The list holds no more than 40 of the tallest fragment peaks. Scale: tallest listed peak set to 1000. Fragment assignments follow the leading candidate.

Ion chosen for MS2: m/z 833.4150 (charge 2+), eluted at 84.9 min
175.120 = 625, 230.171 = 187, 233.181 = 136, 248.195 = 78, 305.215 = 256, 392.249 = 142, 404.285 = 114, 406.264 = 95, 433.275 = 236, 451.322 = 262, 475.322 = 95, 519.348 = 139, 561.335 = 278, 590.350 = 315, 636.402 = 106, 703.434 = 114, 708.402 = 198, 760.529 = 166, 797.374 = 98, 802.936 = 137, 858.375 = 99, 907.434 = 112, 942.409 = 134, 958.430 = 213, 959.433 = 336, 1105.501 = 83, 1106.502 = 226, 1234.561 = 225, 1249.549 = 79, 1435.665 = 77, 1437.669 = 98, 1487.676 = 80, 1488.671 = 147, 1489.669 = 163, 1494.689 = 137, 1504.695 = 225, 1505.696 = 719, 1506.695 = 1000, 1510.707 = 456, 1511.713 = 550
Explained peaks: y1 at 175.120, b2 at 561.335, whole tag at 305.215, b1 at 433.275, y8 at 958.430, b3 at 708.402, y9 at 1105.501
Sequence: [TMTpro]-QQFPYGTSYDR (90%)
Mods: a TMTpro tag on the N-terminus; Protein match: AT-rich interactive domain-containing protein 1B (Arid1b, E9Q4N7); Measured neutral mass: 1664.815 Da; Order not fixed by the main ion series: P4-D10

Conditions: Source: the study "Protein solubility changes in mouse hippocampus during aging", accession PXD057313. The sample derives from Mus musculus. Recorded for this sample: run type: fraction series; material: hippocampus; fraction: 40. Peptides were generated by digestion with trypsin. Instrument: Orbitrap Exploris 480, HCD.